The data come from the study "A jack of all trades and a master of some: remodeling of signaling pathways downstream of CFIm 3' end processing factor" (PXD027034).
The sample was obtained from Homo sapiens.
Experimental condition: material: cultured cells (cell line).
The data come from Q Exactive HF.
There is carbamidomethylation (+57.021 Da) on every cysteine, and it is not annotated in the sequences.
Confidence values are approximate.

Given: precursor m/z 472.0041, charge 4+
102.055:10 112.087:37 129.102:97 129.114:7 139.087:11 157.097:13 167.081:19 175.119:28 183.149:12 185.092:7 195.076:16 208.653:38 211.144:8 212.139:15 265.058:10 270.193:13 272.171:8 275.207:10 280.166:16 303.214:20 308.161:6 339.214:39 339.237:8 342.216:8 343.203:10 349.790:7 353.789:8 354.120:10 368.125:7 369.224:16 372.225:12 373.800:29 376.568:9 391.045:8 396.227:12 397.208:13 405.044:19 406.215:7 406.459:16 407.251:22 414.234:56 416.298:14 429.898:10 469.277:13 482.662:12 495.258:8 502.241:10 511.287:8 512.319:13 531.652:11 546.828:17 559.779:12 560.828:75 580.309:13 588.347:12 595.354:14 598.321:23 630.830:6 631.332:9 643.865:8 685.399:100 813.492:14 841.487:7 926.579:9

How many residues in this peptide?
Length: 17 residues.

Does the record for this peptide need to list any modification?
Yes, this peptide carries phosphorylation on S8.

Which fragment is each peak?
y1	175.12
y2	303.21
y3	416.30
y3^2	208.65
y5	588.35
y6	685.40
y6^2	343.20
y7	813.49
y7^2	407.25
y8	926.58
y9^2	512.32
y11^3	429.90
b4	414.23
b5	511.29
b6	598.32
y10-H3PO4^2	546.83
y11-H3PO4^2	595.35
b4-H2O	396.23
b4-NH3	397.21
b6-H2O	580.31
int. PIK	339.24
immonium E	102.06
immonium R-NH3	112.09
immonium R	129.11

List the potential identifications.
KGVEPSPS(+79.97)PIKPGDIKR 0.98